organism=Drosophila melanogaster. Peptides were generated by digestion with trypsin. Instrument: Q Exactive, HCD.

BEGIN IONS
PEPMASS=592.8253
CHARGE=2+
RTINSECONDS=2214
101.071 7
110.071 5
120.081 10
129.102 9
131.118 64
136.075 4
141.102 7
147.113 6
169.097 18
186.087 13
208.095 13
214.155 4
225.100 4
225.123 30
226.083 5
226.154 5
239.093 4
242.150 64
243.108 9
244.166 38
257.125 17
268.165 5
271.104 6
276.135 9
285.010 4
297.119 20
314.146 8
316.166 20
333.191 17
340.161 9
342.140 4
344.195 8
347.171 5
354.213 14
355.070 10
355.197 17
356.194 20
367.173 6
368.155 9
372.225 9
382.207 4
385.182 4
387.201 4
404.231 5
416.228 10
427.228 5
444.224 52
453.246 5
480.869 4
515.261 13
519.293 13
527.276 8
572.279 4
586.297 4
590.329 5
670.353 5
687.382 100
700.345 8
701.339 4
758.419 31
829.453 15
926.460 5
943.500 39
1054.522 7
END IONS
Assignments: y(1) = 147.113, y(2) = 244.166, y(3) = 372.225, y(4) = 519.293, y(5) = 590.329, y(6) = 687.382, y(6) 2+ = 344.195, y(7) = 758.419, y(8) = 829.453, y(9) = 943.500, b(2) = 242.150, b(3) = 356.194, b(4) = 427.228, y(1)-H2O = 129.102, y(2)-H2O = 226.154, y(3)-H2O = 354.213, y(3)-NH3 = 355.197, y(6)-NH3 = 670.353, y(10)-NH3 = 1054.522, b(2)-NH3 = 225.123, a(2) = 214.155, int AP-CO = 141.102, int AP = 169.097, int NA = 186.087, int QN = 243.108, int NAA = 257.125, int FQ = 276.135, int QNA = 314.146, int PAF = 316.166, int AFQ = 347.171, int QNAA = 385.182, int APAF = 387.201, int PAFQ = 444.224, imm. Q = 101.071, imm. F = 120.081
Peptide: LQNAAPAFQPK [confident, 99%]
PTMs: none
Backbone bonds with an ion: 9 of 10
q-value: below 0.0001
Order taken from the database: L1-Q2